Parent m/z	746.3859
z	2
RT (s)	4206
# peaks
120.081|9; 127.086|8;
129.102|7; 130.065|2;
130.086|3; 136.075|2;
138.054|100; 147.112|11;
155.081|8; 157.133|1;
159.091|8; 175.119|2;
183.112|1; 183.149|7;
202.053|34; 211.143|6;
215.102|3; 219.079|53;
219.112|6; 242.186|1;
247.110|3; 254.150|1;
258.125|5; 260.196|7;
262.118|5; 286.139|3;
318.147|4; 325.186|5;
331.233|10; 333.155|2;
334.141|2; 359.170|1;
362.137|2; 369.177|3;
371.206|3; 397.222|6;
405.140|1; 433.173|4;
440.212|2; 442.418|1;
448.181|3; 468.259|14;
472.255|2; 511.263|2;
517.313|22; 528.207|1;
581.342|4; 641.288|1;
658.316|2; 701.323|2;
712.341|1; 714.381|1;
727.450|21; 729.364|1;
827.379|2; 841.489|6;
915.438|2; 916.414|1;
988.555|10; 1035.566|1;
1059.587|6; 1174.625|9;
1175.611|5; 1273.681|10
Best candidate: AM(ox)VDAFNPIWALK
Confidence: very strong
Mass error: -1.3 ppm; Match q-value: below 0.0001; Source protein: Glutamate dehydrogenase (HMPREF9195_02299, A0AA87NKC4); Location: 380-392; Precursor neutral mass: 1490.757 Da; Order not fixed by the main ion series: A1-M2, P8-I9
Fragment ions:
y1	147.112
y2	260.196
y3	331.233
y4	517.313
y6	727.450
y7	841.489
y8	988.555
y9	1059.587
y10	1174.625
y11	1273.681
b2	219.079
b3	318.147
b4	433.173
y1-18	129.102
y1-17	130.086
y2-18	242.186
b2-64	155.081
b3-64	254.150
b4-64	369.177
b5-64	440.212
b7-64	701.323
precursor-64^2+	714.381
int. PI-28	183.149
int. PI	211.143
int. VD	215.102
int. AF	219.112
int. M(ox)V	247.110
int. WA	258.125
int. FN	262.118
int. VDA	286.139
int. NPI	325.186
int. AFN	333.155
int. DAF	334.141
int. FNP	359.170
int. M(ox)VD	362.137
int. IWA	371.206
int. PIW	397.222
int. DAFN	448.181
int. PIWA	468.259
int. FNPI	472.255
int. NPIW	511.263
int. PIWAL	581.342
Imm-F	120.081
Imm-W	159.091

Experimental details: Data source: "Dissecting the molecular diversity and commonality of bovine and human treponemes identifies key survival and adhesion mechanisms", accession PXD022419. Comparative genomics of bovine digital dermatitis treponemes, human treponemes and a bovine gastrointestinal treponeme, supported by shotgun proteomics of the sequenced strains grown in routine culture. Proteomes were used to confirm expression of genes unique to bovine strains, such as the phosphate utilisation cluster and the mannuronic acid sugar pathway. Recorded for this sample: material: cell pellet. Protease used: trypsin. Spectrometer: Q Exactive.